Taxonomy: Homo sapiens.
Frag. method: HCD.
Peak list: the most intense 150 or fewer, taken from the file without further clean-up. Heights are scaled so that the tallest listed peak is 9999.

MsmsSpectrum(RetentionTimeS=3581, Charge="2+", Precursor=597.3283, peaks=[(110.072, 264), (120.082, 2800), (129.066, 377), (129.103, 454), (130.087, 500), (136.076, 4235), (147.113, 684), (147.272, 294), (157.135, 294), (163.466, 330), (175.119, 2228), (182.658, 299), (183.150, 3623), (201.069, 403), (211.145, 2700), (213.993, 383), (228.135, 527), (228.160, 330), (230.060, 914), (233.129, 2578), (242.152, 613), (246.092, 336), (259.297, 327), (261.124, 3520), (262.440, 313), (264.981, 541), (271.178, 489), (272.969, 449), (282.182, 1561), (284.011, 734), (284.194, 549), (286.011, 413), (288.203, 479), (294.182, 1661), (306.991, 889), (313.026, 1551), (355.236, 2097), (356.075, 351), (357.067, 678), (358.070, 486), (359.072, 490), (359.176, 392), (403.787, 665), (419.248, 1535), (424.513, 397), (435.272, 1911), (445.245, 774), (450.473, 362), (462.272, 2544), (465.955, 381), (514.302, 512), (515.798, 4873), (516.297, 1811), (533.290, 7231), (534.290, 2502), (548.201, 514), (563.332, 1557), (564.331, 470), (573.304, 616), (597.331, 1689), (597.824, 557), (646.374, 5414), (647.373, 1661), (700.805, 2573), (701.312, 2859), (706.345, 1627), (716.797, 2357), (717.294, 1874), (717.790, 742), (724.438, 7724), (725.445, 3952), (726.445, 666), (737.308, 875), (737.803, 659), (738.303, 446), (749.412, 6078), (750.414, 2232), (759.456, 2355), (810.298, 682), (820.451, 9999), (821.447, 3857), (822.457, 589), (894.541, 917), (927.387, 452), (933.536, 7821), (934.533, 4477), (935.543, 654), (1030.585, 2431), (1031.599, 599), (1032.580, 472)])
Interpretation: YPLAWQFLR (0.99)
Elemental formula: C60H84N14O12
Monoisotopic mass: 1192.6393 Da
Precursor mass error: +2.3 ppm
Matched intensity: 50%
Backbone bonds with an ion: 8 of 8
Source protein: Endoplasmic reticulum aminopeptidase 1 (ERAP1, Q9NZ08)
Protein's organism: Homo sapiens
Residues whose order the peaks leave open: none
Fragment matches: 120.08 -> immonium F | 136.08 -> immonium Y | 175.12 -> y1 | 183.15 -> internal PL-CO | 211.15 -> internal PL | 233.13 -> a2 | 261.12 -> b2 | 271.18 -> y2-NH3 | 282.18 -> internal PLA | 288.20 -> y2 | 435.27 -> y3 | 445.25 -> b4 | 515.80 -> y8 2+ | 516.30 -> y8 2+ M+1 | 563.33 -> y4 | 564.33 -> y4 M+1 | 597.33 -> precursor 2+ | 749.41 -> y5 | 750.41 -> y5 M+1 | 820.45 -> y6 | 821.45 -> y6 M+1 | 822.46 -> y6 M+2 | 933.54 -> y7 | 934.53 -> y7 M+1 | 935.54 -> y7 M+2 | 1030.59 -> y8